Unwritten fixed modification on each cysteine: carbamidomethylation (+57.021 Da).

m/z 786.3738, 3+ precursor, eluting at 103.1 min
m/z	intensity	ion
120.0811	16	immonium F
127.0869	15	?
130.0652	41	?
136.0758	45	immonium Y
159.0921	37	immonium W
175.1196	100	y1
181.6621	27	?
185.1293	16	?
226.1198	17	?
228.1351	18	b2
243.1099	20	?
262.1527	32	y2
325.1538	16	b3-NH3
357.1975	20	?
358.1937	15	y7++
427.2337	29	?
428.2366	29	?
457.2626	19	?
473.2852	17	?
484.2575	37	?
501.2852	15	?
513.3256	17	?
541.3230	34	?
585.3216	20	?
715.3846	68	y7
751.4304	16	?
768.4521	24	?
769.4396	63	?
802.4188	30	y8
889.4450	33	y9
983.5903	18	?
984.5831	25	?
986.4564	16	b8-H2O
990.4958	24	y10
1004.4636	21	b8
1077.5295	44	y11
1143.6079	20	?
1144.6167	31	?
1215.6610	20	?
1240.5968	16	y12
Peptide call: QVNFDDWVLYSTSSPVAADSR 99%
Modified residues: none
Theoretical neutral mass: 2356.0972 Da
Explained intensity: 47%
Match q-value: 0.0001
Protein match: Probable acyl-CoA thioesterase II TesB1 (tesB1, O06135)
Location: 242-262
Protein's organism: Mycobacterium tuberculosis
Observed mass: 2356.100 Da

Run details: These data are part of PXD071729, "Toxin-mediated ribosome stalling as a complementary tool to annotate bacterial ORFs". In terms of species, the sample is from Mycobacterium tuberculosis H37Rv. The proteins underwent trypsin digestion. The mass spectrometer used for acquisition was Orbitrap Eclipse.